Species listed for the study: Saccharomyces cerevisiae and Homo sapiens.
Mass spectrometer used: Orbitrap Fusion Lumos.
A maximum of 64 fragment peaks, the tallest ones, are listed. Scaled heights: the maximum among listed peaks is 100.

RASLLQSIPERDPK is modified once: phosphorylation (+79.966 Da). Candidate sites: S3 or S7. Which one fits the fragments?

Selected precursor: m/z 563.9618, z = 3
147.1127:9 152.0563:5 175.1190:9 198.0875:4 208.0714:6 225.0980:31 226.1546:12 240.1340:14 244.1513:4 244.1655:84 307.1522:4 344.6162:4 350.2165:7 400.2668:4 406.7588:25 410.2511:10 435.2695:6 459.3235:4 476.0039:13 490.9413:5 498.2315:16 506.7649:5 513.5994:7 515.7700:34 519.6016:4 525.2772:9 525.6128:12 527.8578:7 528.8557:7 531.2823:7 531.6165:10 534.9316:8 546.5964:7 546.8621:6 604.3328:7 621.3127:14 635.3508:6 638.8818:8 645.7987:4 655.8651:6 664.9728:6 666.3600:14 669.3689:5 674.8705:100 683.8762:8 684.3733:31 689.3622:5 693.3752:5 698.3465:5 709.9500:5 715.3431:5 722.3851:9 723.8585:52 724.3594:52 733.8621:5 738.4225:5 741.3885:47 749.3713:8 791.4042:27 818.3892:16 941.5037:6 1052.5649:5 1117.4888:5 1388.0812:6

The site turns out to be S3: RAS[Phospho]LLQSIPERDPK. The observation of b5 at 621.3127, b6 at 749.3713 and y8 at 941.5037 is consistent with S3 and inconsistent with S7.

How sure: almost certain
Peak assignments:
y1 147.1127
y2 244.1655
y6 741.3885
y8 941.5037
b5 621.3127
b6 749.3713
b12²⁺ 723.8585
y2-H2O 226.1546
y6-NH3 724.3594
b4-H3PO4 410.2511
b7-H3PO4 738.4225
b7-H2O 818.3892
b12-H3PO4²⁺ 674.8705
b12-NH3²⁺ 715.3431
PERD internal 498.2315